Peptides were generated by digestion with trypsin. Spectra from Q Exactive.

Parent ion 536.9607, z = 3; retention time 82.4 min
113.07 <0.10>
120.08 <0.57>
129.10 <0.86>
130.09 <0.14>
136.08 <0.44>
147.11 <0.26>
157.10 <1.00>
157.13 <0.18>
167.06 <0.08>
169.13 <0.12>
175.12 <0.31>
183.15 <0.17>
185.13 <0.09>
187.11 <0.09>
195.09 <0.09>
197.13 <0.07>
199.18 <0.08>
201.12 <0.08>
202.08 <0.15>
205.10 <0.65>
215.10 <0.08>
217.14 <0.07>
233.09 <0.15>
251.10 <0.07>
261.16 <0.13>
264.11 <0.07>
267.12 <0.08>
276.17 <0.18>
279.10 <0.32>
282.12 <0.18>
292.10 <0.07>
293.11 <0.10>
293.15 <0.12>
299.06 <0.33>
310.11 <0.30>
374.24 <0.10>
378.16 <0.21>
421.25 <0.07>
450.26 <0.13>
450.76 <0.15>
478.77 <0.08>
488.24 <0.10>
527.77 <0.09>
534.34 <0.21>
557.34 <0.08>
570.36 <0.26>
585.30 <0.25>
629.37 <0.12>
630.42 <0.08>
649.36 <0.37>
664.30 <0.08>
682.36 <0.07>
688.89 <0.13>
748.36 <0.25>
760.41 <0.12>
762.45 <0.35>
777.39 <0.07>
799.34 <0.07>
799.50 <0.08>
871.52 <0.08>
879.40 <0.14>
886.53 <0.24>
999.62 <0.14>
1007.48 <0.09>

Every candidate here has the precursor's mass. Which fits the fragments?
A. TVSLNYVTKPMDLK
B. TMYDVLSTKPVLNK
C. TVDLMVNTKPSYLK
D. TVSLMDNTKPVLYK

The peptide is TMYDVLSTKPVLNK (B). The counts of b and y ions that match are 2 for A, 9 for B, 2 for C and 3 for D.

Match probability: 0.99
Annotation: 147.11 is y1, 261.16 is y2, 374.24 is y3, 570.36 is y5, 799.50 is y7, 886.53 is y8, 999.62 is y9, 688.89 is y12^2, 233.09 is b2, 129.10 is y1-18, 130.09 is y1-17, 205.10 is a2, 378.16 is int. YDV, 136.08 is imm. Y